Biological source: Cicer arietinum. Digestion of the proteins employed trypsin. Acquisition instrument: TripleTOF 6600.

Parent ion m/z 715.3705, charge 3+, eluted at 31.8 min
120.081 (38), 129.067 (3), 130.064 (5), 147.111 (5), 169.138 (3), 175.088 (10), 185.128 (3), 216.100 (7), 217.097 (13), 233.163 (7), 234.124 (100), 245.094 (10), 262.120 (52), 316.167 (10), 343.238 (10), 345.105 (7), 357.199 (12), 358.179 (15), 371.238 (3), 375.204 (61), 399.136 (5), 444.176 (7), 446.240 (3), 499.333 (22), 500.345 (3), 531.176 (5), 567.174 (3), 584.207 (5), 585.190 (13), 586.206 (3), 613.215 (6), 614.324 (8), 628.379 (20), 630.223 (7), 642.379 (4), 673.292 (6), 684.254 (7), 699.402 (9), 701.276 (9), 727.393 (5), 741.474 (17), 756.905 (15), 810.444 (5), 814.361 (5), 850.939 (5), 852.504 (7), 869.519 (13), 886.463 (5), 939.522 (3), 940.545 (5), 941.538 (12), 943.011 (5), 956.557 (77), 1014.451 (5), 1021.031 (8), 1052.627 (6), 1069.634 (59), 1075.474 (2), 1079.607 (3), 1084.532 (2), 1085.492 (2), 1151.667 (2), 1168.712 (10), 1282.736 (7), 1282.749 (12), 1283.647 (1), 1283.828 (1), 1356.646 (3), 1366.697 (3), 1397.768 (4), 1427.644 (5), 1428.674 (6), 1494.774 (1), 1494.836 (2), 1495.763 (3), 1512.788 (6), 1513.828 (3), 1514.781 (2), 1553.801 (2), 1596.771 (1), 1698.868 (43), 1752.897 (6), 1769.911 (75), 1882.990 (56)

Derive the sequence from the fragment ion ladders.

The precursor is at m/z 715.3705, its charge is 3+, and its neutral mass is 2143.090 Da.

y series (read from the C-terminus; start 19.018, water plus a proton):
y1 147.111: +128.093 = K
y3 343.238: +196.127 = a gap that could be P + V
y4 499.333: +156.095 = R
y5 628.379: +129.046 = E
y6 741.474: +113.095 = L/I
y7 869.519: +128.045 = Q
y8 956.557: +87.038 = S
y9 1069.634: +113.077 = L/I
y10 1168.712: +99.078 = V
y11 1282.749: +114.037 = N
y12 1397.768: +115.019 = D
y13 1512.788: +115.020 = D
y? 1698.868: +186.080 = a gap that could be W, or A + D, or E + G
y? 1769.911: +71.043 = A
y? 1882.990: +113.079 = L/I
Beyond the last y ion, up to the whole peptide (MH+): 261.11 = a gap that could be F + N

b-ion series, N-terminus onward, starting at 1.007 (a proton):
b2 262.120: +261.113 = a gap that could be F + N
b3 375.204: +113.084 = L/I
b4 446.240: +71.036 = A
b? 1075.474: +629.234 = a gap, not read here

So far the sequence reads (261.113 Da)LA(186.080 Da)DDNVLSQLER(196.127 Da)K, with masses in place of the unread parts. L is written for L/I.

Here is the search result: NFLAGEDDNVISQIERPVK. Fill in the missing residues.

261.113: NF, 261.111 by calculation
186.080: GE, 186.064 by calculation
196.127: PV, 196.121 by calculation
Its calculated mass is 2143.091 Da, and the precursor gives 2143.090.

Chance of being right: 0.99
Interpreted peaks: Imm-F at 120.08; int AG at 129.07; y1 at 147.11; int LA at 185.13; int SQ at 216.10; a2 at 234.12; b2-17 at 245.09; b2 at 262.12; y3 at 343.24; int DDN at 345.11; b3-18 at 357.20; b3-17 at 358.18; y6^2 at 371.24; b3 at 375.20; int DDNV at 444.18; b4 at 446.24; y4 at 499.33; y5 at 628.38; y12^2 at 699.40; y6 at 741.47; y13^2 at 756.91; y7-17 at 852.50; y7 at 869.52; y8-17 at 939.52; y8 at 956.56; y9-17 at 1052.63; y9 at 1069.63; b10 at 1075.47; y10-17 at 1151.67; y10 at 1168.71; y11 at 1282.75; y12 at 1397.77; y13-18 at 1494.77; y13-17 at 1495.76; y13 at 1512.79; y15 at 1698.87; y16-17 at 1752.90; y16 at 1769.91; y17 at 1882.99